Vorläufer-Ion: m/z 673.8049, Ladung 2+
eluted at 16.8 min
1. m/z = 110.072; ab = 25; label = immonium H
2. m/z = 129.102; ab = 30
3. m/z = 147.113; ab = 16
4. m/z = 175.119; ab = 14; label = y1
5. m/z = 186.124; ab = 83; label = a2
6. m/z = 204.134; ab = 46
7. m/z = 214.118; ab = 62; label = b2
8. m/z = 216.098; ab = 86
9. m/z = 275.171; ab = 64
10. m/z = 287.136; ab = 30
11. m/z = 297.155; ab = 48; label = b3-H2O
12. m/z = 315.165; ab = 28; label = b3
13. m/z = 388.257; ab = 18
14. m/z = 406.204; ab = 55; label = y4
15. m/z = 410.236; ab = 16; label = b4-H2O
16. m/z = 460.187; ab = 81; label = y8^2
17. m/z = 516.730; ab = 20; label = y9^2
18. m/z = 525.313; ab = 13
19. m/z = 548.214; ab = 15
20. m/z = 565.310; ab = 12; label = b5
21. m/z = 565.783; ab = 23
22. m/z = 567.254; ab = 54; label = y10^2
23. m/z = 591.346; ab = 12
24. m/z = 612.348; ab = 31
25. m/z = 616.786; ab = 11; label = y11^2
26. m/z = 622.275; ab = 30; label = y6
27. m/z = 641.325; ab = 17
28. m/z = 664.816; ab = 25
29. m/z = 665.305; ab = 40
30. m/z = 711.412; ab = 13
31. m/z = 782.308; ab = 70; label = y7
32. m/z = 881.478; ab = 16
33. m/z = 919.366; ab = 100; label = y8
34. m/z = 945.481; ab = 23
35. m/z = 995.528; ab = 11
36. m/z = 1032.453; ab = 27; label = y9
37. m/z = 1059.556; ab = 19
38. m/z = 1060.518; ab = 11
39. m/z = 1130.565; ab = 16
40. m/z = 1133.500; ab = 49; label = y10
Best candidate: NVTLHC(+57.02)TDGSSR [fairly confident]
Modifications: carbamidomethylation on C6 | Elemental formula: C52H87N19O21S | Theoretical neutral mass: 1345.6045 Da | Share of listed intensity explained: 58% | Bond coverage: 8 of 11 | Taxon: Homo sapiens | Precursor neutral mass: 1345.595 Da

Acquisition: Enzyme used for proteolysis: trypsin.